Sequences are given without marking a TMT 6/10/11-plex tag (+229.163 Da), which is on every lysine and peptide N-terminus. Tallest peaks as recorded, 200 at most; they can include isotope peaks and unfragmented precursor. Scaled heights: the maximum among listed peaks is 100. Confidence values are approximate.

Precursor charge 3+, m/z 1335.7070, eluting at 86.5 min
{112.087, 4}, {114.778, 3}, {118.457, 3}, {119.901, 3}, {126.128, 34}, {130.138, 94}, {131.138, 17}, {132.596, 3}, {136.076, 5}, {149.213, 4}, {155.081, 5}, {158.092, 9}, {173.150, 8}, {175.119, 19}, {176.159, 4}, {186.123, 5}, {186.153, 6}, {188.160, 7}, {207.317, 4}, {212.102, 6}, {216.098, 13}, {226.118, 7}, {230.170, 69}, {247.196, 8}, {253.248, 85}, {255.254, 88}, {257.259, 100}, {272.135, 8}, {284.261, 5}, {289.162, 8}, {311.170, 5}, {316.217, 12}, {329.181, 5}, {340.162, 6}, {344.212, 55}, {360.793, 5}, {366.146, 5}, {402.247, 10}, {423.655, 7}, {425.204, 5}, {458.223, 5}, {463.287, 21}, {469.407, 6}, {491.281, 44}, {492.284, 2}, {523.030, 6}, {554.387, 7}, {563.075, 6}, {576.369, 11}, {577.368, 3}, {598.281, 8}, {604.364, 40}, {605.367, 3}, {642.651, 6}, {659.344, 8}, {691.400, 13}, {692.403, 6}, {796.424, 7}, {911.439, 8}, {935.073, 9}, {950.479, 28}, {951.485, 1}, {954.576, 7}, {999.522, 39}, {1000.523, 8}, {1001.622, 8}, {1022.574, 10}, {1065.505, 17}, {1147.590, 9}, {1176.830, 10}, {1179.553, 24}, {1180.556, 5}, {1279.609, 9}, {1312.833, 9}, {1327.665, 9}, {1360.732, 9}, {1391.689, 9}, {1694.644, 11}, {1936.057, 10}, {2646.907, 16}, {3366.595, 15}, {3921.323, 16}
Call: NFLSGSDDNVISQIENPVKELTFPGSVQEINR (prob. 0.90)
Mods: only the fixed ones | Molecular formula: C170[13C]8H284N44[15N]2O58 | Explained intensity: 53% | Cleavages seen: 14 of 31 | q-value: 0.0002 | Protein match: Convicilin (cvc, Q9M3X6) | Organism: Pisum sativum | Stretches of unproven order: G5-D7, V10-I11, S12-E20, L21-F23, P24-V27, Q28-E29
Peak identities: 112.087 imm(R-NH3) | 126.128 reporter ion | 130.138 reporter ion | 131.138 reporter ion | 158.092 y(1)-NH3 | 175.119 y(1) | 230.170 whole tag | 272.135 y(2)-NH3 | 289.162 y(2) | 311.170 int NPV | 316.217 a(1) | 329.181 int ISQ | 344.212 b(1) | 402.247 y(3) | 458.223 int SQIE | 463.287 a(2) | 491.281 b(2) | 492.284 b(2) isotope | 554.387 int PVK | 576.369 a(3) | 577.368 a(3) isotope | 598.281 int PGSVQE | 604.364 b(3) | 605.367 b(3) isotope | 659.344 y(5) | 691.400 b(4) | 692.403 b(4) isotope | 950.479 b(7) | 951.485 b(7) isotope | 999.522 y(9) | 1000.523 y(9) isotope | 1065.505 b(8) | 1179.553 b(9) | 1180.556 b(9) isotope | 1360.732 y(12) | 1391.689 b(11)

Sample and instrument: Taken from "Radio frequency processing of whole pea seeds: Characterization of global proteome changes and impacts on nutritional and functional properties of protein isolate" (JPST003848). The material is from Lathyrus oleraceus subsp. oleraceus. Sample conditions: material: seed protein isolate. The proteins had been digested by trypsin. Which instrument? Q Exactive.